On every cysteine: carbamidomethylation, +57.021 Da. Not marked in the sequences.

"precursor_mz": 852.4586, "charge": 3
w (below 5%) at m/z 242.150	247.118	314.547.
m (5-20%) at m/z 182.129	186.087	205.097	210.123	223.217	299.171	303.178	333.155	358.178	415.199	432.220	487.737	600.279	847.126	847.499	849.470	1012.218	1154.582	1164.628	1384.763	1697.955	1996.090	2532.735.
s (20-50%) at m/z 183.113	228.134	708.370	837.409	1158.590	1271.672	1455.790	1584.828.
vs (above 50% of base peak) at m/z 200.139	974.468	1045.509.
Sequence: QVFGQGLQLEAILLAHEYLEQR, 99%
Molecular formula: C116H183N31O34
Share of listed intensity explained: 85%
Cleavages seen: 14 of 21
Protein match: HEPN domain-containing protein (NVIE_1886, A0A060HHL9)
Location: 24-45
Taxon: Nitrososphaera viennensis
Observed mass: 2554.354 Da
Marked peaks: GQ internal (186.09), a2 (200.14), FG internal (205.10), b2-H2O (210.12), b2 (228.13), LQ internal (242.15), QGL internal (299.17), y2 (303.18), FGQ internal (333.16), b3-NH3 (358.18), b4-NH3 (415.20), b4 (432.22), y7²⁺ (487.74), b6-NH3 (600.28), y5 (708.37), y6 (837.41), y14²⁺ (849.47), y7 (974.47), y8 (1045.51), b11-NH3 (1154.58), y9 (1158.59), y20²⁺ (1164.63), y10 (1271.67), y11 (1384.76), y12 (1455.79), y13 (1584.83), y17 (1996.09)

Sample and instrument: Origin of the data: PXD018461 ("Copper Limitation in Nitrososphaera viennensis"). Organism(s): Nitrososphaera viennensis EN76. Conditions of this sample: strain: EN76; material: cells; treatment: copper limitation (TETA chelator); time: 13 days; extract: TRIzol protein extract. Cleaved with trypsin. Acquired on Q Exactive Plus. Fragment m/z values are singly charged equivalents where a charge could be assigned, and as recorded otherwise.